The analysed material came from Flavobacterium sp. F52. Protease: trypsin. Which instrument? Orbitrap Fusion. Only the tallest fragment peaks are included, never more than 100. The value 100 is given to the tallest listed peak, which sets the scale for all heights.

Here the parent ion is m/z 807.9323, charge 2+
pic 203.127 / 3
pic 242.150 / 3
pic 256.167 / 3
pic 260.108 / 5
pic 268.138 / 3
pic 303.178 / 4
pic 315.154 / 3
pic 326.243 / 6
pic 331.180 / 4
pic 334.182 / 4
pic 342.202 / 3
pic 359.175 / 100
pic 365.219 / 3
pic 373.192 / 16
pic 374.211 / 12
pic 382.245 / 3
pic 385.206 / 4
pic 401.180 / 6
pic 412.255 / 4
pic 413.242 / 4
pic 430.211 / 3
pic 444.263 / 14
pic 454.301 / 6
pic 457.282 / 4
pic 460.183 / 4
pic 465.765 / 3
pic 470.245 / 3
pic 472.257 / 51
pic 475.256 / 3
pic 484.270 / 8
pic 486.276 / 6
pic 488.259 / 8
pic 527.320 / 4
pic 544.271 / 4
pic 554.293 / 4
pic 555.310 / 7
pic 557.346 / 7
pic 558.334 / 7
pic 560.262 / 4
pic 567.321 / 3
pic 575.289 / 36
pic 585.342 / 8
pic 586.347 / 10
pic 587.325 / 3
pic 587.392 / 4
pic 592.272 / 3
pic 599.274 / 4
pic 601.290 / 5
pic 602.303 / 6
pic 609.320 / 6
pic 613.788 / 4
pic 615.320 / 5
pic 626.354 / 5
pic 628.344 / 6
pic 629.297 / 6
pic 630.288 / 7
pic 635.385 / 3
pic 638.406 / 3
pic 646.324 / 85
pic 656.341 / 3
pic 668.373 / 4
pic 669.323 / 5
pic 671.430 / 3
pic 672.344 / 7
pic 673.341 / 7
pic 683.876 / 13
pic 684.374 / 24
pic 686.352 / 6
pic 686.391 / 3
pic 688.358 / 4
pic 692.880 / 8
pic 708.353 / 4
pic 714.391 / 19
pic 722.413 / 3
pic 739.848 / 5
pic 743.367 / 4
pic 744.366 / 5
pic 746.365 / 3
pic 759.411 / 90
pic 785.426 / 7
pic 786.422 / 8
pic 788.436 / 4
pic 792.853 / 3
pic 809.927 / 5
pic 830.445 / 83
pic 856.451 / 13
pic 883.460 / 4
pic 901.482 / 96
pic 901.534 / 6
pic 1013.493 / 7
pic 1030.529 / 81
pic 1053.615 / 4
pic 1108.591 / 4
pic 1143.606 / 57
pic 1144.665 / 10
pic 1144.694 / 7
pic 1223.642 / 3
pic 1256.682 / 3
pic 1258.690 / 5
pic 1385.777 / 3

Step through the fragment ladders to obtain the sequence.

The precursor at m/z 807.9323, charge 2+, has a neutral mass of 1613.850 Da.

y ions: C-terminus first, starting mass water plus a proton (19.018):
y2 303.178: +284.160 = a gap that fits Q + R (order open)
y3 374.211: +71.033 = A
y4 488.259: +114.048 = N
y5 575.289: +87.030 = S
y6 646.324: +71.035 = A
y7 759.411: +113.087 = L/I
y8 830.445: +71.034 = A
y9 901.482: +71.037 = A
y10 1030.529: +129.047 = E
y11 1143.606: +113.077 = L/I
y12 1256.682: +113.076 = L/I
Subtract the last y ion from the whole peptide (MH+): 358.18 = an unassigned stretch

b ladder, starting at 1.007 for a proton, read from the N-terminus:
b? 359.175: +358.168 = an unassigned stretch
b? 472.257: +113.082 = L/I
b? 585.342: +113.085 = L/I
b? 714.391: +129.049 = E
b? 785.426: +71.035 = A
b? 856.451: +71.025 = A

Sequence with mass gaps: [gap 358.168]LLEAALASNA[gap 284.160]. L = Leu or Ile.

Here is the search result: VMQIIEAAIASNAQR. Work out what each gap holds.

The gap of 358.168 is VMQ, calculated 358.167.
The gap of 284.160 is QR, calculated 284.160.
Total: 1613.856 Da calculated, 1613.850 Da from the precursor.

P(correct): 0.99
Fragment annotation:
242.15 → QI internal
256.17 → AAI internal
260.11 → MQ internal
303.18 → y2
331.18 → a3
359.18 → b3
373.19 → MQI internal
374.21 → y3
385.21 → IEAA internal
401.18 → SNAQ internal
444.26 → a4
470.25 → y4-18
472.26 → b4
486.28 → MQII internal
488.26 → y4
557.35 → a5
567.32 → b5-18
575.29 → y5
585.34 → b5
629.30 → y6-17
646.32 → y6
683.88 → y13-18^2+
684.37 → y13-17^2+
686.39 → a6
692.88 → y13^2+
714.39 → b6
759.41 → y7
785.43 → b7
830.45 → y8
856.45 → b8
883.46 → y9-18
901.48 → y9
1013.49 → y10-17
1030.53 → y10
1143.61 → y11
1223.64 → b12-18
1256.68 → y12